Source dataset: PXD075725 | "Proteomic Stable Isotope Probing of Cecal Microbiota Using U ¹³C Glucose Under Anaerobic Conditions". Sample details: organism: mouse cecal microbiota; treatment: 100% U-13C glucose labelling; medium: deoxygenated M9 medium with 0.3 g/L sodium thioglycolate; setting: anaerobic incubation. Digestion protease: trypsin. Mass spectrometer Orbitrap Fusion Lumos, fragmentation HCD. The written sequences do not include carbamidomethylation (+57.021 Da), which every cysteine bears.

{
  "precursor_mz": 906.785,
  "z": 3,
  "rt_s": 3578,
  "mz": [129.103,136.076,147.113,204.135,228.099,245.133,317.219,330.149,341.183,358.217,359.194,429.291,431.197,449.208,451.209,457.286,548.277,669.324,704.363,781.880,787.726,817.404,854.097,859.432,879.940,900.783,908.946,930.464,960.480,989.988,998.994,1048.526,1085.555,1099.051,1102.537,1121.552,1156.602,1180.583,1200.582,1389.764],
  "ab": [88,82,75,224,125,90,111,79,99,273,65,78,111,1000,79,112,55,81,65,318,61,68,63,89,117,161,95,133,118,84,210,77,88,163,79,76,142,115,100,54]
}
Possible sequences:
  ASSLYTVHTPVPAGHDYFEESLLGK (0.99)
Modifications: none
Elemental formula: C124H184N30O39
Calculated monoisotopic mass: 2717.3337 Da
Matched intensity: 58%
Backbone bonds with an ion: 14 of 24
Residues whose order the peaks leave open: A1-S2, S3-L4, P10-V11, P12-G14, Y17-L22
Assignments: 781.880 y(14)++, 204.135 y(2), 998.994 y(18)++, 1099.051 y(20)++, 900.783 prec-H2O+++, 1156.602 b(11), 930.464 y(17)++, 228.099 b(3)-H2O, 960.480 b(9), 879.940 y(16)++, 1180.583 y(21)++, 317.219 y(3), 1200.582 y(10), 341.183 b(4)-H2O, 859.432 b(8), 129.103 y(1)-H2O, 1085.555 y(9), 989.988 y(18)-H2O++, 136.076 imm Y, 669.324 y(11)++, 1048.526 y(19)++, 147.113 y(1), 817.404 b(16)++, 704.363 b(7)-H2O, 359.194 b(4), 854.097 y(23)+++